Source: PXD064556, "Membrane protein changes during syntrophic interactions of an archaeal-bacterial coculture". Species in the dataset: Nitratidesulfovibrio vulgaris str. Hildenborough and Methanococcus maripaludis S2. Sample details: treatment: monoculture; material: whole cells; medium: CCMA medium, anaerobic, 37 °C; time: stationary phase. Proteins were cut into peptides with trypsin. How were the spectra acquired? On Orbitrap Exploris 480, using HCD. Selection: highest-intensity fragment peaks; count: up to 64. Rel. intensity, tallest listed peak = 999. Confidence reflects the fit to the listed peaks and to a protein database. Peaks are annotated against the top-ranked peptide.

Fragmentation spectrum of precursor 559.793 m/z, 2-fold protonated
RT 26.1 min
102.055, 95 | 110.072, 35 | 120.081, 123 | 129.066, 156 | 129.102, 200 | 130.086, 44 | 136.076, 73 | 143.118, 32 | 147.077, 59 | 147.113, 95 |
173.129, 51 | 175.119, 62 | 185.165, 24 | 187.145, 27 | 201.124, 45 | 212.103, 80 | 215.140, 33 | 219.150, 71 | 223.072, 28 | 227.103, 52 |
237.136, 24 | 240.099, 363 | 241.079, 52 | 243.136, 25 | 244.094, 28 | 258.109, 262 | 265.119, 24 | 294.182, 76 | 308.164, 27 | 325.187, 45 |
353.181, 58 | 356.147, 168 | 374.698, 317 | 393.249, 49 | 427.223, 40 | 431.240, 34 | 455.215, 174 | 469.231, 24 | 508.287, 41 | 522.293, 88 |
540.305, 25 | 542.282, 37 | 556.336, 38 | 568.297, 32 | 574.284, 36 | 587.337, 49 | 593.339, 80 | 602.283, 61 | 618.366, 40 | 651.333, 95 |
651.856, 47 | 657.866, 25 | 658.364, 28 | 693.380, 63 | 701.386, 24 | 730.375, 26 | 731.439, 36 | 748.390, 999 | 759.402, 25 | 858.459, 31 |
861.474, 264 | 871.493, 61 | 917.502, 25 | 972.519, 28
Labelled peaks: {"y1 +K": 147.113, "y2 +F": 294.182, "y3 +V": 393.249, "y4 +E": 522.293, "y5 +E": 651.333, "y6 +P": 748.390, "y6++": 374.698, "y7 +L": 861.474, "y7++": 431.240, "b2 +EQ": 258.109, "y1-H2O": 129.102, "y1-NH3": 130.086, "y6-H2O": 730.375, "b2-H2O": 240.099, "b3-H2O": 353.181, "a1": 102.055, "int PE": 227.103, "int PEE": 356.147, "int PEEV": 455.215, "int LPEE": 469.231, "int PEEVF": 602.283, "imm(F)": 120.081}
Proposed peptides:
- EQLPEEVFK (confidence 99%)
Modified residues: none; Elemental formula: C51H79N11O17; Theoretical neutral mass: 1117.5655 Da; Share of listed intensity explained: 67%; Bond coverage: 7 of 8; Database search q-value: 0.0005; Source protein: Translation initiation factor 2 subunit beta (eif2b, Q6M0H3); Location: 16-24; Observed mass: 1117.571 Da